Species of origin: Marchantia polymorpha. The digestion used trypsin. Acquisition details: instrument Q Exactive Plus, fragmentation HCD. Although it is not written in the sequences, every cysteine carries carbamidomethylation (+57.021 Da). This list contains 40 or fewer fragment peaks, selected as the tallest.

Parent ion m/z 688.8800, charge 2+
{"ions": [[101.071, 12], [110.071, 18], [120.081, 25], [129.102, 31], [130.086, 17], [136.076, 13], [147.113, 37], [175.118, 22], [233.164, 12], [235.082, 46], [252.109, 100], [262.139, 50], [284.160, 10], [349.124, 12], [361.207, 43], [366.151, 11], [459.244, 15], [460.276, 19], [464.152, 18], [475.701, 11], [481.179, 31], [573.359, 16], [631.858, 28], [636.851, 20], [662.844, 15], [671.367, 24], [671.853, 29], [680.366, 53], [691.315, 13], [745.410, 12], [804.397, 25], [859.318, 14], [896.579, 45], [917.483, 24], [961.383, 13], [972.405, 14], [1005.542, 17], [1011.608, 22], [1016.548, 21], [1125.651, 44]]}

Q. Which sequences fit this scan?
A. NHNDPILLVVDK
ID confidence: secure, 99%

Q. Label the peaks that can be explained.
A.
110.071	imm H
129.102	y1-H2O+
130.086	y1-NH3+
147.113	y1+
235.082	b2-NH3+
252.109	b2+
262.139	y2+
349.124	b3-NH3+
361.207	y3+
366.151	b3+
459.244	b8++
460.276	y4+
464.152	b4-NH3+
481.179	b4+
573.359	y5+
631.858	y11++
680.366	precursor-NH3++
691.315	b6+
804.397	b7+
896.579	y8+
917.483	b8+
1011.608	y9+
1016.548	b9+
1125.651	y10+

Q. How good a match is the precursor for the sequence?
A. The error is -0.4 ppm relative to the theoretical m/z of 688.8803.

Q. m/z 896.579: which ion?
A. What appears at m/z 896.579 is y8+, namely the last 8 residues (PILLVVDK), charge 1+.

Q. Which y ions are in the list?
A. y1, y2, y3, y4, y5, y8, y9, y10 and y11.

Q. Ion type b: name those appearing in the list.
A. b2, b3, b4, b6, b7, b8 and b9.